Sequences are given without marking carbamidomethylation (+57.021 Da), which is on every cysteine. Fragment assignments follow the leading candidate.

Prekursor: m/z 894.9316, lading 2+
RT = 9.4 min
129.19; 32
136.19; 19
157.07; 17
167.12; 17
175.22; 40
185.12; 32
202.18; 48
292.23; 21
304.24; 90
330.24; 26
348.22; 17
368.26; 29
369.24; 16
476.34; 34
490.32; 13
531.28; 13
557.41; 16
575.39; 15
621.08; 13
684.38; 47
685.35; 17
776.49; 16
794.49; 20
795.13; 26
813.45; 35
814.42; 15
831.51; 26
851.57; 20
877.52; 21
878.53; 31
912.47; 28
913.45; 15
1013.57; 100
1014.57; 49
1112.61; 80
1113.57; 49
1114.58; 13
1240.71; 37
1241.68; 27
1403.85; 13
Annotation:
  175.22 y1
  304.24 y2
  490.32 y4
  684.38 y6
  813.45 y7
  912.47 y8
  1013.57 y9
  1112.61 y10
  1240.71 y11
  621.08 y11^2
  1403.85 y12
  794.49 y14^2
  851.57 y15^2
  202.18 b2
  776.49 b7
  877.52 b8
  185.12 b2-NH3
  368.26 b4-H2O
  531.28 b5-H2O
  136.19 Y immonium
  685.35 y6 iso1
  814.42 y7 iso1
  913.45 y8 iso1
  1014.57 y9 iso1
  1113.57 y10 iso1
  1241.68 y11 iso1
Best hit: SNPSYKVTVEGHADER (0.99)
PTMs: none
Bonds covered: 12 of 15
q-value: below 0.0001
Protein match: Peptidoglycan-associated lipoprotein (pal, P0A913)
Measured neutral mass: 1787.849 Da
Stretches of unproven order: P3-S4, G11-H12, A13-D14

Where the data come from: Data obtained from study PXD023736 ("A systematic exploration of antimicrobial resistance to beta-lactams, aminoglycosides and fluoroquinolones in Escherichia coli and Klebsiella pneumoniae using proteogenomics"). Sample origin: Escherichia coli. The sample: material: cell pellet; medium: Mueller-Hinton II broth; time: overnight culture. Cleaved with trypsin. Acquisition details: instrument Orbitrap Fusion Lumos, fragmentation HCD. Low-resolution MS/MS; allow 0.5 m/z on fragment masses.